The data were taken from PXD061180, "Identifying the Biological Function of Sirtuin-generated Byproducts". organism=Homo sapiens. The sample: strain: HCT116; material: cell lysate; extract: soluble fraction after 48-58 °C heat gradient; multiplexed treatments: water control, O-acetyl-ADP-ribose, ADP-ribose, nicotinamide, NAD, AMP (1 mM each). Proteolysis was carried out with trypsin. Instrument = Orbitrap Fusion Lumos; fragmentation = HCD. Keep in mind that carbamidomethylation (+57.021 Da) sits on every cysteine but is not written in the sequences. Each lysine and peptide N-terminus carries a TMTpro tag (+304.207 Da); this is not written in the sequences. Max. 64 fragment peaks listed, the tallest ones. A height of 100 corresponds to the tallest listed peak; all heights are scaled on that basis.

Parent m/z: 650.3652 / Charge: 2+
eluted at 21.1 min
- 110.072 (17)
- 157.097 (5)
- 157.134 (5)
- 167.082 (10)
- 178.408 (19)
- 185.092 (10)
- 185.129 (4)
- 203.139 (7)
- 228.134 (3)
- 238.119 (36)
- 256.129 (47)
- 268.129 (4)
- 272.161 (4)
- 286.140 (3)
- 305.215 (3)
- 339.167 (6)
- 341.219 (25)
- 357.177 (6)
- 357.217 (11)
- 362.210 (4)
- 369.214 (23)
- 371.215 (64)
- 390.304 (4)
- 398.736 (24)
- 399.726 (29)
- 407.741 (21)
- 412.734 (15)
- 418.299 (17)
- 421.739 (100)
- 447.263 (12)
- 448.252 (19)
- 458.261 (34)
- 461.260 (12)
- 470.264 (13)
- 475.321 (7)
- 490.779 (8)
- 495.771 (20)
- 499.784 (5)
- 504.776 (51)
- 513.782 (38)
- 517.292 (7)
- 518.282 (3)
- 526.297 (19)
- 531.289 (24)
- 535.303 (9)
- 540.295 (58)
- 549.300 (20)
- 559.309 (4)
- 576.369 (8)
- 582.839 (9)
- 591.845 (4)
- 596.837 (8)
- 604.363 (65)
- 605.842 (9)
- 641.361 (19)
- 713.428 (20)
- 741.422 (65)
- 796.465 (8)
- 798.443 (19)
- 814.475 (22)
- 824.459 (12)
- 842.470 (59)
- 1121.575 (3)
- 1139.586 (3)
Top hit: IGEHTPSALA - confident
Modified residues: only the fixed ones; Precursor error: +0.3 ppm; Share of listed intensity explained: 69%; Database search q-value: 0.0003; Protein: Fructose-bisphosphate aldolase A (ALDOA, P04075); Protein's organism: Homo sapiens; Precursor neutral mass: 1298.716 Da; Peptide ends: one end was not made by the enzyme
Annotated peaks:
- 110.072 (17) "H immonium"
- 157.097 (5) "internal PS-CO"
- 157.134 (5) "unknown"
- 167.082 (10) "internal PS-H2O"
- 178.408 (19) "unknown"
- 185.092 (10) "internal PS"
- 185.129 (4) "y2-H2O+"
- 203.139 (7) "y2+"
- 228.134 (3) "unknown"
- 238.119 (36) "internal PSA-H2O"
- 256.129 (47) "internal PSA"
- 268.129 (4) "internal TPS-H2O"
- 272.161 (4) "internal SAL"
- 286.140 (3) "internal TPS"
- 305.215 (3) "intact tag"
- 339.167 (6) "unknown"
- 341.219 (25) "unknown"
- 357.177 (6) "internal TPSA"
- 357.217 (11) "unknown"
- 362.210 (4) "unknown"
- 369.214 (23) "internal PSAL"
- 371.215 (64) "unknown"
- 390.304 (4) "a1+"
- 398.736 (24) "unknown"
- 399.726 (29) "unknown"
- 407.741 (21) "unknown"
- 412.734 (15) "b5-H2O++"
- 418.299 (17) "b1+"
- 421.739 (100) "b5++"
- 447.263 (12) "unknown"
- 448.252 (19) "unknown"
- 458.261 (34) "y5+"
- 461.260 (12) "b6-H2O++"
- 470.264 (13) "b6++"
- 475.321 (7) "b2+"
- 490.779 (8) "unknown"
- 495.771 (20) "unknown"
- 499.784 (5) "unknown"
- 504.776 (51) "b7-H2O++"
- 513.782 (38) "b7++"
- 517.292 (7) "unknown"
- 518.282 (3) "unknown"
- 526.297 (19) "unknown"
- 531.289 (24) "unknown"
- 535.303 (9) "unknown"
- 540.295 (58) "b8-H2O++"
- 549.300 (20) "b8++"
- 559.309 (4) "y6+"
- 576.369 (8) "a3+"
- 582.839 (9) "unknown"
- 591.845 (4) "unknown"
- 596.837 (8) "b9-H2O++"
- 604.363 (65) "b3+"
- 605.842 (9) "b9++"
- 641.361 (19) "precursor-H2O++"
- 713.428 (20) "a4+"
- 741.422 (65) "b4+"
- 796.465 (8) "unknown"
- 798.443 (19) "unknown"
- 814.475 (22) "a5+"
- 824.459 (12) "b5-H2O+"
- 842.470 (59) "b5+"
- 1121.575 (3) "unknown"
- 1139.586 (3) "unknown"